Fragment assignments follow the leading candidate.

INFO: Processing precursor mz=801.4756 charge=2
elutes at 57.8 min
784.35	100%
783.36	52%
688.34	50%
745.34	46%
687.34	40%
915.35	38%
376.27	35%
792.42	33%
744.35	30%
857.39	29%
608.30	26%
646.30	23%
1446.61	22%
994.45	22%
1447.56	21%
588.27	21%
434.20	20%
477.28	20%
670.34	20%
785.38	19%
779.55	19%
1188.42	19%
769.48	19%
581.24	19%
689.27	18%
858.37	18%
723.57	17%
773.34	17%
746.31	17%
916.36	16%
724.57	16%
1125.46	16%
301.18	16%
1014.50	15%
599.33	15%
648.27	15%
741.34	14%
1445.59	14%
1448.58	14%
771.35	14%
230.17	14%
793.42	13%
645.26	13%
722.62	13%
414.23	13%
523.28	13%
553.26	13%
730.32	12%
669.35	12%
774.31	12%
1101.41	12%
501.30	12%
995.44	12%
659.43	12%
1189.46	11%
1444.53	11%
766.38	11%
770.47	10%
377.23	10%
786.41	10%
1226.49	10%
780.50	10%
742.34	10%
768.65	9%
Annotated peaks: 301.18 (b1) | 376.27 (y1) | 377.23 (y1 13C) | 414.23 (b2) | 477.28 (y2) | 501.30 (b3) | 588.27 (b4) | 608.30 (y3) | 669.35 (b5-H2O) | 687.34 (b5) | 744.35 (b6) | 745.34 (y4) | 746.31 (y4 13C) | 792.42 (p-H2O 2+) | 857.39 (b7) | 915.35 (y6) | 916.36 (y6 13C) | 994.45 (b8) | 995.44 (b8 13C) | 1014.50 (y7) | 1101.41 (y8) | 1125.46 (b9) | 1226.49 (b10)
Best candidate: [TMT6plex]-ALSSVGLHMTK[TMT6plex]
Reliability: 99%
Chemical formula: C65[13C]8H126N16[15N]2O19S
Theoretical neutral mass: 1600.9376 Da
Precursor mass error: -0.6 ppm
Share of listed intensity explained: 39%
Bonds covered: 10 of 10
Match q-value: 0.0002

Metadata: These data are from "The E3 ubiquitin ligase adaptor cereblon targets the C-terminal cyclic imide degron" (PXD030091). The study's record names Homo sapiens and Bos taurus. Experimental condition: strain: MM.1S; material: cells. The digestion used trypsin. The instrument was Orbitrap Fusion Lumos, and the fragmentation method was CID. Low-resolution MS/MS; allow 0.5 m/z on fragment masses.